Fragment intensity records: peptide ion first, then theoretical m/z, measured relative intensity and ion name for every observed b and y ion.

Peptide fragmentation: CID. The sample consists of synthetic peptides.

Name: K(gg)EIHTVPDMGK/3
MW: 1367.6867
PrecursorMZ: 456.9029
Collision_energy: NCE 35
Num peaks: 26
147.113 20 y1
186.598 10 b2²⁺
204.134 30 y2
225.604 10 y4²⁺
274.131 110 y5²⁺
311.669 90 b4²⁺
323.665 20 y6²⁺
335.175 689 y3
362.193 170 b5²⁺
372.188 80 b2
374.189 80 y7²⁺
411.727 759 b6²⁺
442.718 140 y8²⁺
485.272 40 b3
499.260 250 y9²⁺
517.767 330 b8²⁺
547.254 999 y5
563.782 390 y10²⁺
583.287 60 b9²⁺
611.798 110 b10²⁺
622.331 80 b4
646.323 340 y6
723.378 30 b5
747.371 80 y7
822.447 150 b6
884.429 10 y8

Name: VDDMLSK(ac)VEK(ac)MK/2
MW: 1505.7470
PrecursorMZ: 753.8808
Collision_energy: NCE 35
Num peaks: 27
278.153 80 y2
330.130 100 b3
416.199 20 b7²⁺
423.741 20 y6²⁺
448.259 330 y3
461.170 40 b4
523.799 80 y8²⁺
530.255 40 b9²⁺
574.254 410 b5
577.301 519 y4
589.320 50 y9²⁺
615.308 30 b10²⁺
646.833 120 y10²⁺
661.286 80 b6
676.370 400 y5
680.828 30 b11²⁺
704.347 40 y11²⁺
831.392 190 b7
846.475 220 y6
930.460 300 b8
933.507 999 y7
1046.591 290 y8
1059.503 190 b9
1177.632 50 y9
1229.608 180 b10
1292.659 50 y10
1360.649 290 b11

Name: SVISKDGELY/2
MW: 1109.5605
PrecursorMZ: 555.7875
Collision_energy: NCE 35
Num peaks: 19
182.081 200 y1
187.108 250 b2
295.165 180 y2
300.192 140 b3
387.224 60 b4
408.709 10 b8²⁺
462.737 709 y8²⁺
465.251 260 b9²⁺
481.229 10 y4
512.271 20 y9²⁺
515.319 60 b5
596.256 60 y5
630.346 40 b6
687.367 20 b7
724.351 150 y6
811.383 579 y7
816.410 200 b8
924.467 999 y8
929.494 410 b9